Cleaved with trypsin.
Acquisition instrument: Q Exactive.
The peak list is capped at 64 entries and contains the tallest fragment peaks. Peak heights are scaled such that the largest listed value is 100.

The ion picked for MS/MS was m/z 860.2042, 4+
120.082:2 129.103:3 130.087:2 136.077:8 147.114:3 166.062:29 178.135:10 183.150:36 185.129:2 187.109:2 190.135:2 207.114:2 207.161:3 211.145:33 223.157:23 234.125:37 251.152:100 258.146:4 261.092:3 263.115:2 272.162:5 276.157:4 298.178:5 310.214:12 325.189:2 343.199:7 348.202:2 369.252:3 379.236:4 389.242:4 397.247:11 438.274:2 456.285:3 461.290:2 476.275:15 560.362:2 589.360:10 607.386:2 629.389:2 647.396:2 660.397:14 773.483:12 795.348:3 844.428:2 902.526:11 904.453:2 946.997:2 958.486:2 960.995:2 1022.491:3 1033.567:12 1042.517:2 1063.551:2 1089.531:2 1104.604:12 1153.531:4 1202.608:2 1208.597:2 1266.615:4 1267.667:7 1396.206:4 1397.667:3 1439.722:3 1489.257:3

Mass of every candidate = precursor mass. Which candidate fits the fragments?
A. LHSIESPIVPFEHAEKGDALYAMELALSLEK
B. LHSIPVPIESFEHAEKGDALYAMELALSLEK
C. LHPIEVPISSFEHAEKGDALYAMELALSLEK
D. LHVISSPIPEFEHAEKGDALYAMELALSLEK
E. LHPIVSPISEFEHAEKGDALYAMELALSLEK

The answer is E, LHPIVSPISEFEHAEKGDALYAMELALSLEK. Tally of matched b and y ions: 12 for A, 14 for B, 15 for C, 12 for D and 19 for E.

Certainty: very high, 99%
Peak assignments: {"F immonium": 120.082, "y1-H2O+": 129.103, "y1-NH3+": 130.087, "Y immonium": 136.077, "y1+": 147.114, "internal PI-CO": 183.150, "internal AL": 185.129, "internal VS": 187.109, "internal PI": 211.145, "a2+": 223.157, "b2+": 251.152, "y2-H2O+": 258.146, "internal ME": 261.092, "internal ALS": 272.162, "y2+": 276.157, "internal SPI": 298.178, "internal PIV": 310.214, "b3+": 348.202, "y3+": 389.242, "internal PIVS": 397.247, "b4+": 461.290, "y4+": 476.275, "b5+": 560.362, "y5+": 589.360, "internal PIVSPI": 607.386, "b6+": 647.396, "y6+": 660.397, "y7+": 773.483, "y8+": 902.526, "y9+": 1033.567, "y10+": 1104.604, "y11+": 1267.667, "y25++": 1396.206, "y26++": 1439.722, "y27++": 1489.257}